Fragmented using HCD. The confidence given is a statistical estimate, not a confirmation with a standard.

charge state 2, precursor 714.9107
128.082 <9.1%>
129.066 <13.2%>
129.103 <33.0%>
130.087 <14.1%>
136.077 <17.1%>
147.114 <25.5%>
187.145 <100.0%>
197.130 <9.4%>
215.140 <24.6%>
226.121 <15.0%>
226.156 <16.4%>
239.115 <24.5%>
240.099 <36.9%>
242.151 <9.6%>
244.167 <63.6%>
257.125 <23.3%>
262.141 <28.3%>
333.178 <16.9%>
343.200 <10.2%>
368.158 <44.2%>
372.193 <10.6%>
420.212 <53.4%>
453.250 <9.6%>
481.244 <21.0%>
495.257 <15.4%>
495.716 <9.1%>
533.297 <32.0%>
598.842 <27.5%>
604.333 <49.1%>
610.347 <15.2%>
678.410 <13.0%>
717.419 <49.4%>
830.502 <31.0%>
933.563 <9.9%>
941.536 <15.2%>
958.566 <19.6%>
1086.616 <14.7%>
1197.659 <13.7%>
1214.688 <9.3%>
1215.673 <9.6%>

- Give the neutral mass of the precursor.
  The expression (m/z − 1.00728) × 2 evaluates to 1427.807 Da.

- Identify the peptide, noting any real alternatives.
  TIQQQILALSADK
How sure: 0.99
Other possibilities: none found

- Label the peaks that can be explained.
  y1+ at 147.114 | y2+ at 262.141 | y3+ at 333.178 | y4+ at 420.212 | y5+ at 533.297 | y6+ at 604.333 | y7+ at 717.419 | y8+ at 830.502 | y9+ at 958.566 | y10+ at 1086.616 | y11+ at 1214.688 | b2+ at 215.140 | b3+ at 343.200 | y1-H2O+ at 129.103 | y1-NH3+ at 130.087 | y9-NH3+ at 941.536 | y11-NH3+ at 1197.659 | y11-H2O++ at 598.842 | b2-H2O+ at 197.130 | b4-H2O+ at 453.250 | a2+ at 187.145 | internal-IQ at 242.151 | internal-QQ at 257.125

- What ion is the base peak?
  m/z 187.145 corresponds to a2+, i.e. the first 2 residues (TI), charge 1+, minus CO.

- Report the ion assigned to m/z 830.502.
  The ion y8+ gives the peak at m/z 830.502; it corresponds to the last 8 residues (ILALSADK), charge 1+.

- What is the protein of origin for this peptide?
  Synapse-associated protein 1 (SYAP1, Q96A49), residues 135 to 147.